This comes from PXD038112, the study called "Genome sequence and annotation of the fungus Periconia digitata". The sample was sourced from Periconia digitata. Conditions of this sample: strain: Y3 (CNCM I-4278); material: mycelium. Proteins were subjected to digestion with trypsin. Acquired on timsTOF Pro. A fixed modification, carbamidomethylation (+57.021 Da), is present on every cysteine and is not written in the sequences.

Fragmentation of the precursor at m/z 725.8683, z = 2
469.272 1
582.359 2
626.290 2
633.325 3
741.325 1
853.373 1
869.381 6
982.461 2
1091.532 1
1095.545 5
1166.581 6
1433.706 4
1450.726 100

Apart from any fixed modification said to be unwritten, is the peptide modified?
No reportable modification.

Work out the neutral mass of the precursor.
1449.722 Da, the result of (m/z minus 1.00728) times 2.

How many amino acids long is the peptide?
13 residues.

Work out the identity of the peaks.
b5 (469.272), b6 (582.359), y5 (626.290), y11++ (633.325), y6 (741.325), y7 (869.381), y8 (982.461), b10 (1091.532), y9 (1095.545), y10 (1166.581), parent (1450.726)

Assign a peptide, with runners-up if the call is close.
GQVALLQDHENAR
How sure: firm
Not ruled out: n/a